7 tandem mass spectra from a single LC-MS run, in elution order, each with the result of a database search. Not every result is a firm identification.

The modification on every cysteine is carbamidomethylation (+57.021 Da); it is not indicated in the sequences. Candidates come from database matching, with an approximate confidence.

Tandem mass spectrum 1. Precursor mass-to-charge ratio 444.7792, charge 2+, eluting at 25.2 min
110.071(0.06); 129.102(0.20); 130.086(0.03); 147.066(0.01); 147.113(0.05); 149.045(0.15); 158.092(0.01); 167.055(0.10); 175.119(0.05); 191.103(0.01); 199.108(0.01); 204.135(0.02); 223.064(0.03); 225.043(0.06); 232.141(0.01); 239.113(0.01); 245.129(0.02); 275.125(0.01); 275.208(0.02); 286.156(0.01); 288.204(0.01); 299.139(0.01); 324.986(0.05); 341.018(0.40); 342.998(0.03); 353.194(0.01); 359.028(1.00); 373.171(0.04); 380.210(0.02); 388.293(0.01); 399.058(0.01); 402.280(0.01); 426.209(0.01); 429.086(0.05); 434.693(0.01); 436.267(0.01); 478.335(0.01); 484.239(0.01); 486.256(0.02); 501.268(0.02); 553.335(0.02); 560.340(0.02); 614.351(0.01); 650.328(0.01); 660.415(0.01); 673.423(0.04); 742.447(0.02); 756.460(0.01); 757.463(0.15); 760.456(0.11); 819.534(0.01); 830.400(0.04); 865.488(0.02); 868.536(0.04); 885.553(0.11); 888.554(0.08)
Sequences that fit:
1) KSGEVIKK (fairly high)
Bonds covered: 5 of 7 | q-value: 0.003 | Measured neutral mass: 887.544 Da
Marked peaks:
110.071(0.06) [unassigned]; 129.102(0.20) [y1-H2O]; 130.086(0.03) [y1-NH3]; 147.066(0.01) [unassigned]; 147.113(0.05) [y1]; 149.045(0.15) [unassigned]; 158.092(0.01) [unassigned]; 167.055(0.10) [unassigned]; 175.119(0.05) [unassigned]; 191.103(0.01) [unassigned]; 199.108(0.01) [b2-NH3]; 204.135(0.02) [unassigned]; 223.064(0.03) [unassigned]; 225.043(0.06) [unassigned]; 232.141(0.01) [unassigned]; 239.113(0.01) [unassigned]; 245.129(0.02) [unassigned]; 275.125(0.01) [unassigned]; 275.208(0.02) [y2]; 286.156(0.01) [unassigned]; 288.204(0.01) [unassigned]; 299.139(0.01) [unassigned]; 324.986(0.05) [unassigned]; 341.018(0.40) [unassigned]; 342.998(0.03) [unassigned]; 353.194(0.01) [unassigned]; 359.028(1.00) [unassigned]; 373.171(0.04) [unassigned]; 380.210(0.02) [unassigned]; 388.293(0.01) [y3]; 399.058(0.01) [unassigned]; 402.280(0.01) [unassigned]; 426.209(0.01) [unassigned]; 429.086(0.05) [unassigned]; 434.693(0.01) [unassigned]; 436.267(0.01) [p-NH3^2]; 478.335(0.01) [unassigned]; 484.239(0.01) [b5-NH3]; 486.256(0.02) [unassigned]; 501.268(0.02) [b5]; 553.335(0.02) [unassigned]; 560.340(0.02) [unassigned]; 614.351(0.01) [b6]; 650.328(0.01) [unassigned]; 660.415(0.01) [unassigned]; 673.423(0.04) [y6]; 742.447(0.02) [b7]; 756.460(0.01) [unassigned]; 757.463(0.15) [unassigned]; 760.456(0.11) [y7]; 819.534(0.01) [unassigned]; 830.400(0.04) [unassigned]; 865.488(0.02) [unassigned]; 868.536(0.04) [unassigned]; 885.553(0.11) [unassigned]; 888.554(0.08) [p]

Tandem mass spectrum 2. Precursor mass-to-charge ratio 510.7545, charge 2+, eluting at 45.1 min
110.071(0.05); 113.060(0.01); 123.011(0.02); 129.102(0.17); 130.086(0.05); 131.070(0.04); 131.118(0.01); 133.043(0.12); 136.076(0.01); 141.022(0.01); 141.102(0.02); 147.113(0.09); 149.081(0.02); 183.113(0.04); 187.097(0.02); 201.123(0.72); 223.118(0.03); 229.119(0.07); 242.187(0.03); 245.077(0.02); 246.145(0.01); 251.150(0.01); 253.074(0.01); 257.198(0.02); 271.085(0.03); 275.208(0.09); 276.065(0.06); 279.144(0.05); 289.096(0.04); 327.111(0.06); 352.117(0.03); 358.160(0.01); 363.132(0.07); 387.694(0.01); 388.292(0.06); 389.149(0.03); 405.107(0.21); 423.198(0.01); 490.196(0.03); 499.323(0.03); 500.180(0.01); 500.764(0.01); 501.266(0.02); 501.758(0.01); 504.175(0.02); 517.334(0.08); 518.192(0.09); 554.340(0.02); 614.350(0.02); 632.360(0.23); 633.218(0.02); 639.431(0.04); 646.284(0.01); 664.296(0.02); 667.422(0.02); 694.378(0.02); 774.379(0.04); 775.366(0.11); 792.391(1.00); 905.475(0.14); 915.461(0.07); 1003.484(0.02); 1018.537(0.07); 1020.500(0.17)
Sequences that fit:
1) DLCDELKK (high)
Bonds covered: 7 of 7 | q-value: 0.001 | Measured neutral mass: 1019.494 Da
Marked peaks:
110.071(0.05) [unassigned]; 113.060(0.01) [unassigned]; 123.011(0.02) [unassigned]; 129.102(0.17) [y1-H2O]; 130.086(0.05) [y1-NH3]; 131.070(0.04) [unassigned]; 131.118(0.01) [unassigned]; 133.043(0.12) [immonium C(cam)]; 136.076(0.01) [unassigned]; 141.022(0.01) [unassigned]; 141.102(0.02) [unassigned]; 147.113(0.09) [y1]; 149.081(0.02) [unassigned]; 183.113(0.04) [unassigned]; 187.097(0.02) [unassigned]; 201.123(0.72) [a2]; 223.118(0.03) [unassigned]; 229.119(0.07) [b2]; 242.187(0.03) [internal LK]; 245.077(0.02) [internal DE]; 246.145(0.01) [unassigned]; 251.150(0.01) [unassigned]; 253.074(0.01) [unassigned]; 257.198(0.02) [y2-H2O]; 271.085(0.03) [unassigned]; 275.208(0.09) [y2]; 276.065(0.06) [internal CD]; 279.144(0.05) [unassigned]; 289.096(0.04) [unassigned]; 327.111(0.06) [unassigned]; 352.117(0.03) [unassigned]; 358.160(0.01) [internal DEL]; 363.132(0.07) [unassigned]; 387.694(0.01) [y6-H2O^2]; 388.292(0.06) [y3]; 389.149(0.03) [b3]; 405.107(0.21) [internal CDE]; 423.198(0.01) [unassigned]; 490.196(0.03) [unassigned]; 499.323(0.03) [y4-H2O]; 500.180(0.01) [unassigned]; 500.764(0.01) [unassigned]; 501.266(0.02) [unassigned]; 501.758(0.01) [unassigned]; 504.175(0.02) [b4]; 517.334(0.08) [y4]; 518.192(0.09) [internal LCDE]; 554.340(0.02) [unassigned]; 614.350(0.02) [y5-H2O]; 632.360(0.23) [y5]; 633.218(0.02) [b5]; 639.431(0.04) [unassigned]; 646.284(0.01) [unassigned]; 664.296(0.02) [unassigned]; 667.422(0.02) [unassigned]; 694.378(0.02) [unassigned]; 774.379(0.04) [y6-H2O]; 775.366(0.11) [y6-NH3]; 792.391(1.00) [y6]; 905.475(0.14) [y7]; 915.461(0.07) [unassigned]; 1003.484(0.02) [unassigned]; 1018.537(0.07) [unassigned]; 1020.500(0.17) [p]

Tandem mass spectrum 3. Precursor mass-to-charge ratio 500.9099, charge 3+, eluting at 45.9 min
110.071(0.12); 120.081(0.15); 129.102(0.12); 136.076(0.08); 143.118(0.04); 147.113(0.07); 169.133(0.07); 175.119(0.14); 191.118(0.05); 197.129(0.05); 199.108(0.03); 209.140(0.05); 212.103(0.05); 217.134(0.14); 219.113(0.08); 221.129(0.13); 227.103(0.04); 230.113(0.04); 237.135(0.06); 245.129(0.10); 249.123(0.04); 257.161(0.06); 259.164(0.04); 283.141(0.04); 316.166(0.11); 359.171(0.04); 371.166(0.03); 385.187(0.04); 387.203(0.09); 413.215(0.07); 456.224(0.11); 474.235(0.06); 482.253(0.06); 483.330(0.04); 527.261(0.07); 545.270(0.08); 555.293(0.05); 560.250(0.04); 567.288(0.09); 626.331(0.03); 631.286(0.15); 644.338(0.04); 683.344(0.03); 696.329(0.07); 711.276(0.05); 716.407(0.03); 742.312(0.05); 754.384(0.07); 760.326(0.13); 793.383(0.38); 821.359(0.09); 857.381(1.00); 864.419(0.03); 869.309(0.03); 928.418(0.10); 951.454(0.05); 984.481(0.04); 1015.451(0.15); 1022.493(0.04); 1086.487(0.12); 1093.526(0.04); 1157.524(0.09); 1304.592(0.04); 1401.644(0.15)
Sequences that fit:
1) VPFAASAPEAM[+15.9949]HEK (high)
Bonds covered: 12 of 13 | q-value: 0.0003 | Measured neutral mass: 1499.708 Da
Marked peaks:
110.071(0.12) [immonium H]; 120.081(0.15) [immonium F]; 129.102(0.12) [y1-H2O]; 136.076(0.08) [unassigned]; 143.118(0.04) [unassigned]; 147.113(0.07) [y1]; 169.133(0.07) [a2]; 175.119(0.14) [unassigned]; 191.118(0.05) [internal FA-CO]; 197.129(0.05) [b2]; 199.108(0.03) [internal PE-CO]; 209.140(0.05) [unassigned]; 212.103(0.05) [internal AAS-H2O]; 217.134(0.14) [internal PF-CO]; 219.113(0.08) [internal FA]; 221.129(0.13) [unassigned]; 227.103(0.04) [internal PE]; 230.113(0.04) [internal AAS]; 237.135(0.06) [unassigned]; 245.129(0.10) [internal PF]; 249.123(0.04) [unassigned]; 257.161(0.06) [unassigned]; 259.164(0.04) [unassigned]; 283.141(0.04) [unassigned]; 316.166(0.11) [internal PFA]; 359.171(0.04) [unassigned]; 371.166(0.03) [unassigned]; 385.187(0.04) [unassigned]; 387.203(0.09) [internal PFAA]; 413.215(0.07) [y3]; 456.224(0.11) [unassigned]; 474.235(0.06) [internal PFAAS]; 482.253(0.06) [unassigned]; 483.330(0.04) [unassigned]; 527.261(0.07) [unassigned]; 545.270(0.08) [internal PFAASA]; 555.293(0.05) [b6-H2O]; 560.250(0.04) [y4]; 567.288(0.09) [y5-CH4SO]; 626.331(0.03) [b7-H2O]; 631.286(0.15) [y5]; 644.338(0.04) [b7]; 683.344(0.03) [unassigned]; 696.329(0.07) [y6-CH4SO]; 711.276(0.05) [internal PEAM[+15.9949]HE]; 716.407(0.03) [unassigned]; 742.312(0.05) [y6-H2O]; 754.384(0.07) [unassigned]; 760.326(0.13) [y6]; 793.383(0.38) [y7-CH4SO]; 821.359(0.09) [unassigned]; 857.381(1.00) [y7]; 864.419(0.03) [y8-CH4SO]; 869.309(0.03) [unassigned]; 928.418(0.10) [y8]; 951.454(0.05) [y9-CH4SO]; 984.481(0.04) [unassigned]; 1015.451(0.15) [y9]; 1022.493(0.04) [y10-CH4SO]; 1086.487(0.12) [y10]; 1093.526(0.04) [y11-CH4SO]; 1157.524(0.09) [y11]; 1304.592(0.04) [y12]; 1401.644(0.15) [y13]

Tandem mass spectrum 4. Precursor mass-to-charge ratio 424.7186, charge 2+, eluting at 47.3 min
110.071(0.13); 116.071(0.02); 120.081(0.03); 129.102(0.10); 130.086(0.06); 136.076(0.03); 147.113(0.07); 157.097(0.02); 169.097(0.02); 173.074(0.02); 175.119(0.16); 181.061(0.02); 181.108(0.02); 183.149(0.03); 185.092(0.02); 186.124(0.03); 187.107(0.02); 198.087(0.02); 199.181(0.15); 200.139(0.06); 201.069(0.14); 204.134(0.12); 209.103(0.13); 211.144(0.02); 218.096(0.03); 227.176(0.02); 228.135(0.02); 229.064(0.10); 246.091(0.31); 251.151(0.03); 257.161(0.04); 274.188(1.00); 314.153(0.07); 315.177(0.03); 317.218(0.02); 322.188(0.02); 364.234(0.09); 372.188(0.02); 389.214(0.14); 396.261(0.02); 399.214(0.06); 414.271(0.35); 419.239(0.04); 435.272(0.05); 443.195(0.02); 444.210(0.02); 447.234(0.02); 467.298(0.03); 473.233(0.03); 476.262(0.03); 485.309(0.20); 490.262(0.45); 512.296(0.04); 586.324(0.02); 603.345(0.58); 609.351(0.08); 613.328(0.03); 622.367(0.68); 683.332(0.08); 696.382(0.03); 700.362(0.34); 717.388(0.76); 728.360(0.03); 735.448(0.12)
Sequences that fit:
1) MNITDVR (high)
Bonds covered: 6 of 6 | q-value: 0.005 | Measured neutral mass: 847.423 Da
Marked peaks:
110.071(0.13) [unassigned]; 116.071(0.02) [unassigned]; 120.081(0.03) [unassigned]; 129.102(0.10) [unassigned]; 130.086(0.06) [unassigned]; 136.076(0.03) [unassigned]; 147.113(0.07) [unassigned]; 157.097(0.02) [unassigned]; 169.097(0.02) [unassigned]; 173.074(0.02) [unassigned]; 175.119(0.16) [y1]; 181.061(0.02) [unassigned]; 181.108(0.02) [unassigned]; 183.149(0.03) [unassigned]; 185.092(0.02) [unassigned]; 186.124(0.03) [unassigned]; 187.107(0.02) [unassigned]; 198.087(0.02) [unassigned]; 199.181(0.15) [unassigned]; 200.139(0.06) [internal NI-CO]; 201.069(0.14) [unassigned]; 204.134(0.12) [unassigned]; 209.103(0.13) [unassigned]; 211.144(0.02) [unassigned]; 218.096(0.03) [a2]; 227.176(0.02) [unassigned]; 228.135(0.02) [internal NI]; 229.064(0.10) [b2-NH3]; 246.091(0.31) [b2]; 251.151(0.03) [unassigned]; 257.161(0.04) [y2-NH3]; 274.188(1.00) [y2]; 314.153(0.07) [unassigned]; 315.177(0.03) [unassigned]; 317.218(0.02) [unassigned]; 322.188(0.02) [unassigned]; 364.234(0.09) [unassigned]; 372.188(0.02) [y3-NH3]; 389.214(0.14) [y3]; 396.261(0.02) [unassigned]; 399.214(0.06) [unassigned]; 414.271(0.35) [unassigned]; 419.239(0.04) [unassigned]; 435.272(0.05) [unassigned]; 443.195(0.02) [b4-NH3]; 444.210(0.02) [internal NITD]; 447.234(0.02) [unassigned]; 467.298(0.03) [unassigned]; 473.233(0.03) [y4-NH3]; 476.262(0.03) [unassigned]; 485.309(0.20) [unassigned]; 490.262(0.45) [y4]; 512.296(0.04) [unassigned]; 586.324(0.02) [y5-NH3]; 603.345(0.58) [y5]; 609.351(0.08) [unassigned]; 613.328(0.03) [unassigned]; 622.367(0.68) [unassigned]; 683.332(0.08) [unassigned]; 696.382(0.03) [unassigned]; 700.362(0.34) [y6-NH3]; 717.388(0.76) [y6]; 728.360(0.03) [unassigned]; 735.448(0.12) [unassigned]

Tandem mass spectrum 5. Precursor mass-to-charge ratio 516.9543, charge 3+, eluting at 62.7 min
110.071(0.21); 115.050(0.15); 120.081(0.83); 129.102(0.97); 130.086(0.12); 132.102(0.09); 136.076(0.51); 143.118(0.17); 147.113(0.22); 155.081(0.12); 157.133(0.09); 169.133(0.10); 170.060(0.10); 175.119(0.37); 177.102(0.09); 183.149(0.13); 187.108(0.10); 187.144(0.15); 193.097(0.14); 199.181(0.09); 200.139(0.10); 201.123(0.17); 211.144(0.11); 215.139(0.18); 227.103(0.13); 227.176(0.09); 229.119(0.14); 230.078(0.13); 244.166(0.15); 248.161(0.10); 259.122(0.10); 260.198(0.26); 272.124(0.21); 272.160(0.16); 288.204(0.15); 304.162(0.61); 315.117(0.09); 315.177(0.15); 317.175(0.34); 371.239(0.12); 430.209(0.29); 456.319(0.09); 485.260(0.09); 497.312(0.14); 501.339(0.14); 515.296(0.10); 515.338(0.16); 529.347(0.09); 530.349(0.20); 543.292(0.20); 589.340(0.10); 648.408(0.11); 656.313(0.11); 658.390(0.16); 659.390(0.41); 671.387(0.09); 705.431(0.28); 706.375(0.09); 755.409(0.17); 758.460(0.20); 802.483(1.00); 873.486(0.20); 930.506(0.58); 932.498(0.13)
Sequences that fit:
1) KIDM[+15.9949]IWNGLTITK (low)
Measured neutral mass: 1547.841 Da
Marked peaks:
110.071(0.21) [unassigned]; 115.050(0.15) [unassigned]; 120.081(0.83) [unassigned]; 129.102(0.97) [y1-H2O]; 130.086(0.12) [y1-NH3]; 132.102(0.09) [unassigned]; 136.076(0.51) [unassigned]; 143.118(0.17) [unassigned]; 147.113(0.22) [y1]; 155.081(0.12) [unassigned]; 157.133(0.09) [unassigned]; 169.133(0.10) [unassigned]; 170.060(0.10) [unassigned]; 175.119(0.37) [unassigned]; 177.102(0.09) [unassigned]; 183.149(0.13) [unassigned]; 187.108(0.10) [unassigned]; 187.144(0.15) [unassigned]; 193.097(0.14) [unassigned]; 199.181(0.09) [unassigned]; 200.139(0.10) [unassigned]; 201.123(0.17) [unassigned]; 211.144(0.11) [unassigned]; 215.139(0.18) [unassigned]; 227.103(0.13) [unassigned]; 227.176(0.09) [unassigned]; 229.119(0.14) [unassigned]; 230.078(0.13) [unassigned]; 244.166(0.15) [unassigned]; 248.161(0.10) [y2]; 259.122(0.10) [unassigned]; 260.198(0.26) [unassigned]; 272.124(0.21) [unassigned]; 272.160(0.16) [unassigned]; 288.204(0.15) [unassigned]; 304.162(0.61) [unassigned]; 315.117(0.09) [unassigned]; 315.177(0.15) [unassigned]; 317.175(0.34) [unassigned]; 371.239(0.12) [unassigned]; 430.209(0.29) [unassigned]; 456.319(0.09) [unassigned]; 485.260(0.09) [unassigned]; 497.312(0.14) [unassigned]; 501.339(0.14) [unassigned]; 515.296(0.10) [unassigned]; 515.338(0.16) [unassigned]; 529.347(0.09) [unassigned]; 530.349(0.20) [unassigned]; 543.292(0.20) [unassigned]; 589.340(0.10) [unassigned]; 648.408(0.11) [unassigned]; 656.313(0.11) [unassigned]; 658.390(0.16) [unassigned]; 659.390(0.41) [unassigned]; 671.387(0.09) [unassigned]; 705.431(0.28) [unassigned]; 706.375(0.09) [unassigned]; 755.409(0.17) [unassigned]; 758.460(0.20) [unassigned]; 802.483(1.00) [unassigned]; 873.486(0.20) [unassigned]; 930.506(0.58) [unassigned]; 932.498(0.13) [unassigned]

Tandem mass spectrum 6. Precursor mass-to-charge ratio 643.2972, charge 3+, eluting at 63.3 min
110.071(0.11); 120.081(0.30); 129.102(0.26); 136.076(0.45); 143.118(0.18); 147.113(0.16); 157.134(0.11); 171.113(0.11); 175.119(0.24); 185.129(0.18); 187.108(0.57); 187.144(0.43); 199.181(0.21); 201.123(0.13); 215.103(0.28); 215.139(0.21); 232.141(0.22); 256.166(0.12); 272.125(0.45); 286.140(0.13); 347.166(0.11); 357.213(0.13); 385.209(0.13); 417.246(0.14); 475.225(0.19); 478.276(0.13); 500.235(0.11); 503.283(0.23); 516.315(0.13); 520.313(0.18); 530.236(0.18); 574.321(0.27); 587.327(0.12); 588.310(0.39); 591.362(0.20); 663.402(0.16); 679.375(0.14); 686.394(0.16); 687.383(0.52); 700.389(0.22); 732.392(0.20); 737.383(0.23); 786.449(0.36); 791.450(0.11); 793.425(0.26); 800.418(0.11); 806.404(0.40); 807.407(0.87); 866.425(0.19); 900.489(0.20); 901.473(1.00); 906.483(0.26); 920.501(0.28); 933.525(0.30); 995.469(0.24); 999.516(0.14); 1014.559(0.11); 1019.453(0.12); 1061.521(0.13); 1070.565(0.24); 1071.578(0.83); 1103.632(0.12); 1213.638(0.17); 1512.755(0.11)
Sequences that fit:
1) MGLMNSEAVEEYAGEGLK (fairly high)
Bonds covered: 6 of 17 | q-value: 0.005 | Measured neutral mass: 1926.870 Da
Marked peaks:
110.071(0.11) [unassigned]; 120.081(0.30) [unassigned]; 129.102(0.26) [y1-H2O]; 136.076(0.45) [immonium Y]; 143.118(0.18) [unassigned]; 147.113(0.16) [y1]; 157.134(0.11) [unassigned]; 171.113(0.11) [unassigned]; 175.119(0.24) [unassigned]; 185.129(0.18) [unassigned]; 187.108(0.57) [unassigned]; 187.144(0.43) [unassigned]; 199.181(0.21) [unassigned]; 201.123(0.13) [unassigned]; 215.103(0.28) [unassigned]; 215.139(0.21) [unassigned]; 232.141(0.22) [unassigned]; 256.166(0.12) [unassigned]; 272.125(0.45) [unassigned]; 286.140(0.13) [unassigned]; 347.166(0.11) [unassigned]; 357.213(0.13) [unassigned]; 385.209(0.13) [unassigned]; 417.246(0.14) [unassigned]; 475.225(0.19) [unassigned]; 478.276(0.13) [unassigned]; 500.235(0.11) [unassigned]; 503.283(0.23) [y5]; 516.315(0.13) [unassigned]; 520.313(0.18) [unassigned]; 530.236(0.18) [unassigned]; 574.321(0.27) [y6]; 587.327(0.12) [unassigned]; 588.310(0.39) [unassigned]; 591.362(0.20) [unassigned]; 663.402(0.16) [unassigned]; 679.375(0.14) [unassigned]; 686.394(0.16) [unassigned]; 687.383(0.52) [unassigned]; 700.389(0.22) [unassigned]; 732.392(0.20) [unassigned]; 737.383(0.23) [y7]; 786.449(0.36) [unassigned]; 791.450(0.11) [unassigned]; 793.425(0.26) [unassigned]; 800.418(0.11) [unassigned]; 806.404(0.40) [unassigned]; 807.407(0.87) [unassigned]; 866.425(0.19) [y8]; 900.489(0.20) [unassigned]; 901.473(1.00) [unassigned]; 906.483(0.26) [unassigned]; 920.501(0.28) [unassigned]; 933.525(0.30) [unassigned]; 995.469(0.24) [y9]; 999.516(0.14) [unassigned]; 1014.559(0.11) [unassigned]; 1019.453(0.12) [unassigned]; 1061.521(0.13) [unassigned]; 1070.565(0.24) [unassigned]; 1071.578(0.83) [unassigned]; 1103.632(0.12) [unassigned]; 1213.638(0.17) [unassigned]; 1512.755(0.11) [unassigned]

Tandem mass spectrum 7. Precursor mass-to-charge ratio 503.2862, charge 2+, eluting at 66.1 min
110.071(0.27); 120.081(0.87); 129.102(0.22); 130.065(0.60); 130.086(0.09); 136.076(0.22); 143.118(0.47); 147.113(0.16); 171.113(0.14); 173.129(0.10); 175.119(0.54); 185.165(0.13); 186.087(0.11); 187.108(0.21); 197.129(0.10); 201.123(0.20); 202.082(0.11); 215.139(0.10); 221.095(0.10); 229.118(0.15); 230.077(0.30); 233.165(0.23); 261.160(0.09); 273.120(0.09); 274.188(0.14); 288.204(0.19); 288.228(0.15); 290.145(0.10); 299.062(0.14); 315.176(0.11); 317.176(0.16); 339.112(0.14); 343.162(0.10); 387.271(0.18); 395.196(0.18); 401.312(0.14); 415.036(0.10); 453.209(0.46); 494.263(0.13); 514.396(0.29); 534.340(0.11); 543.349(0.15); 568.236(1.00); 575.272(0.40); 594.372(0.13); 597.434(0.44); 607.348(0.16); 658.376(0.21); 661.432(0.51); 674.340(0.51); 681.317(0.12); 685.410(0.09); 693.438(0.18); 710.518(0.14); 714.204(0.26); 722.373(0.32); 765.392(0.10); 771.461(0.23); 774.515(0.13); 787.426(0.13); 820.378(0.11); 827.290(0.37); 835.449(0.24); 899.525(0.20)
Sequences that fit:
1) GIIDLVTM[+15.9949]K (fairly high)
Bonds covered: 6 of 8 | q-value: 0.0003 | Measured neutral mass: 1004.558 Da
Marked peaks:
110.071(0.27) [unassigned]; 120.081(0.87) [unassigned]; 129.102(0.22) [y1-H2O]; 130.065(0.60) [unassigned]; 130.086(0.09) [y1-NH3]; 136.076(0.22) [unassigned]; 143.118(0.47) [a2]; 147.113(0.16) [y1]; 171.113(0.14) [b2]; 173.129(0.10) [unassigned]; 175.119(0.54) [unassigned]; 185.165(0.13) [unassigned]; 186.087(0.11) [unassigned]; 187.108(0.21) [unassigned]; 197.129(0.10) [unassigned]; 201.123(0.20) [unassigned]; 202.082(0.11) [unassigned]; 215.139(0.10) [unassigned]; 221.095(0.10) [unassigned]; 229.118(0.15) [unassigned]; 230.077(0.30) [unassigned]; 233.165(0.23) [unassigned]; 261.160(0.09) [unassigned]; 273.120(0.09) [unassigned]; 274.188(0.14) [unassigned]; 288.204(0.19) [unassigned]; 288.228(0.15) [unassigned]; 290.145(0.10) [unassigned]; 299.062(0.14) [unassigned]; 315.176(0.11) [unassigned]; 317.176(0.16) [unassigned]; 339.112(0.14) [unassigned]; 343.162(0.10) [unassigned]; 387.271(0.18) [unassigned]; 395.196(0.18) [y3]; 401.312(0.14) [unassigned]; 415.036(0.10) [unassigned]; 453.209(0.46) [unassigned]; 494.263(0.13) [y4]; 514.396(0.29) [unassigned]; 534.340(0.11) [unassigned]; 543.349(0.15) [y5-CH4SO]; 568.236(1.00) [unassigned]; 575.272(0.40) [unassigned]; 594.372(0.13) [unassigned]; 597.434(0.44) [unassigned]; 607.348(0.16) [y5]; 658.376(0.21) [y6-CH4SO]; 661.432(0.51) [unassigned]; 674.340(0.51) [unassigned]; 681.317(0.12) [unassigned]; 685.410(0.09) [unassigned]; 693.438(0.18) [unassigned]; 710.518(0.14) [unassigned]; 714.204(0.26) [unassigned]; 722.373(0.32) [y6]; 765.392(0.10) [unassigned]; 771.461(0.23) [y7-CH4SO]; 774.515(0.13) [unassigned]; 787.426(0.13) [unassigned]; 820.378(0.11) [unassigned]; 827.290(0.37) [unassigned]; 835.449(0.24) [unassigned]; 899.525(0.20) [unassigned]

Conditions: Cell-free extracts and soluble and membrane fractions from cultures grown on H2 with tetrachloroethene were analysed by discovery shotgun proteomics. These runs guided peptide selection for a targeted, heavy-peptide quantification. Enzymatic digestion was performed using trypsin. Instrument of acquisition: Orbitrap Exploris 480.